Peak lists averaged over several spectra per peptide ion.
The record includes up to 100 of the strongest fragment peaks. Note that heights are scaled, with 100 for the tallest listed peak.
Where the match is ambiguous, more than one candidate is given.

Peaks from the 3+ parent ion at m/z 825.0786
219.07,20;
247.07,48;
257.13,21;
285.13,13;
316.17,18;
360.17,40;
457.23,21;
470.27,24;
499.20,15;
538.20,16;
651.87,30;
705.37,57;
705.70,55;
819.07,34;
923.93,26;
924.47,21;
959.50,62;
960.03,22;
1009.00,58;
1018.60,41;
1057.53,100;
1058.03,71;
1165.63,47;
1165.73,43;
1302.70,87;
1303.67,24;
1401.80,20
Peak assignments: a2 219.07, b2 247.07, b3 360.17, b4 457.23, b5-H2O 538.20, y11++ 651.87, y19+++ 705.37, prec-H2O+++ 819.07, y16++ 923.93, y17++ 959.50, y18++ 1009.00, y9 1018.60, y19++ 1057.53, y10 1165.63, y11 1302.70, y11 isotope 1303.67, y12 1401.80
Best candidate: MDLPVADDNTVHFNSTLMALIR (probable, 90%)
Modifications: none
Chemical formula: C107H173N29O34S2
Matched intensity: 71%
Cleavages seen: 9 of 21
Organism: Rattus norvegicus
Order not fixed by the main ion series: M1-D2, D7-T10, N14-R22

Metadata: The sample analysed here came from Rattus norvegicus. Ion dissociation was performed by CID. Low-resolution MS/MS; allow 0.5 m/z on fragment masses.